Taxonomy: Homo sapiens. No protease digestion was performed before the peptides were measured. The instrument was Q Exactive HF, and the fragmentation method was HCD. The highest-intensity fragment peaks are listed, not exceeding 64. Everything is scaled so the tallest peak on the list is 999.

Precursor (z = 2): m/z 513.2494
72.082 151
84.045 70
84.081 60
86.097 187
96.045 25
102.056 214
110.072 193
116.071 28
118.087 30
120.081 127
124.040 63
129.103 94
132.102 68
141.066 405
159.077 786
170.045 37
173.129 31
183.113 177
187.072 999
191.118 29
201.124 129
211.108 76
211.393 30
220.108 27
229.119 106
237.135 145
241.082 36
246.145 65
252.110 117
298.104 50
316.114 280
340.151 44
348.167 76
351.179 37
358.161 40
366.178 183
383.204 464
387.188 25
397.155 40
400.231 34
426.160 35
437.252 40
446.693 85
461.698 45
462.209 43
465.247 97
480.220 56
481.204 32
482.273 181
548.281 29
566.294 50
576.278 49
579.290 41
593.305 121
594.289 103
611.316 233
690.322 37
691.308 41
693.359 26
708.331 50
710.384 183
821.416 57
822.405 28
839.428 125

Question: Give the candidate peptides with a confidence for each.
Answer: GEEVEVHNL - 99%

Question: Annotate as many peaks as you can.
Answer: 72.082 is imm. V; 84.045 is imm. E-H2O; 86.097 is imm. L/I; 102.056 is imm. E; 110.072 is imm. H; 132.102 is y1; 159.077 is a2; 187.072 is b2; 229.119 is y2-NH3; 237.135 is internal-VH; 246.145 is y2; 252.110 is internal-HN; 298.104 is b3-H2O; 316.114 is b3; 340.151 is internal-EEV-H2O; 351.179 is internal-VHN; 358.161 is internal-EEV; 366.178 is y3-NH3; 383.204 is y3; 465.247 is y4-NH3; 480.220 is internal-EVHN; 482.273 is y4; 593.305 is y5-H2O; 594.289 is y5-NH3; 611.316 is y5; 693.359 is y6-NH3; 710.384 is y6; 821.416 is y7-H2O; 822.405 is y7-NH3; 839.428 is y7

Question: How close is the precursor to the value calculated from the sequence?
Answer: Calc. m/z 513.2485, error +1.7 ppm.

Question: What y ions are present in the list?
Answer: y1, y2, y3, y4, y5, y6 and y7.